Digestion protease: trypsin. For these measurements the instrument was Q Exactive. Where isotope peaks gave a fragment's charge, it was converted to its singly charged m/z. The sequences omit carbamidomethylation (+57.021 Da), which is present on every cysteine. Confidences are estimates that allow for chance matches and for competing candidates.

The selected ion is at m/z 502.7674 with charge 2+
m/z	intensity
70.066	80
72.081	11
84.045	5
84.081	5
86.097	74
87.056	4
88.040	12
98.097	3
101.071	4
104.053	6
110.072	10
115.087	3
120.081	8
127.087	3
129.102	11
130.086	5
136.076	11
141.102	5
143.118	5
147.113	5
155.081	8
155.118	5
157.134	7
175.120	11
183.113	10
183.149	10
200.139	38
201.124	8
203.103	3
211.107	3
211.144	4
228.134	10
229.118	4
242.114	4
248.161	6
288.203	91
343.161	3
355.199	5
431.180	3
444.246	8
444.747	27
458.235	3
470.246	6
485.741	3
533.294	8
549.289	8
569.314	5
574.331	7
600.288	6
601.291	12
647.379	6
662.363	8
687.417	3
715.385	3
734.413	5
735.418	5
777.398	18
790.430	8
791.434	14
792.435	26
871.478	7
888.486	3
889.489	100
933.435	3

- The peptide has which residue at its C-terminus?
  Lysine, i.e. K.

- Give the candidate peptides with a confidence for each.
  NLDISDVTK
Assignment confidence: firm, 99%

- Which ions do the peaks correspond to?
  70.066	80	?
72.081	11	immonium V
84.045	5	?
84.081	5	immonium K-NH3
86.097	74	immonium L/I
87.056	4	a1+
88.040	12	immonium D
98.097	3	?
101.071	4	?
104.053	6	?
110.072	10	?
115.087	3	?
120.081	8	?
127.087	3	?
129.102	11	y1-H2O+
130.086	5	y1-NH3+
136.076	11	?
141.102	5	?
143.118	5	?
147.113	5	y1+
155.081	8	?
155.118	5	?
157.134	7	?
175.120	11	?
183.113	10	?
183.149	10	?
200.139	38	a2+
201.124	8	?
203.103	3	?
211.107	3	b2-NH3+
211.144	4	?
228.134	10	b2+
229.118	4	?
242.114	4	?
248.161	6	y2+
288.203	91	?
343.161	3	b3+
355.199	5	?
431.180	3	int. DISD
444.246	8	y4-H2O+
444.747	27	?
458.235	3	?
470.246	6	?
485.741	3	?
533.294	8	?
549.289	8	y5+
569.314	5	?
574.331	7	?
600.288	6	?
601.291	12	?
647.379	6	?
662.363	8	?
687.417	3	?
715.385	3	?
734.413	5	?
735.418	5	?
777.398	18	y7+
790.430	8	?
791.434	14	?
792.435	26	?
871.478	7	?
888.486	3	?
889.489	100	?
933.435	3	?

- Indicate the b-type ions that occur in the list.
  b2 and b3.

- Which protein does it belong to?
  G domain-containing protein (NEMVEDRAFT_v1g218210, A7SVQ4), residues 122 to 130.

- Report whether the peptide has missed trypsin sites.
  No missed sites.

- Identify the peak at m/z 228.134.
  m/z 228.134, ion b2+, the first 2 residues (NL), charge 1+.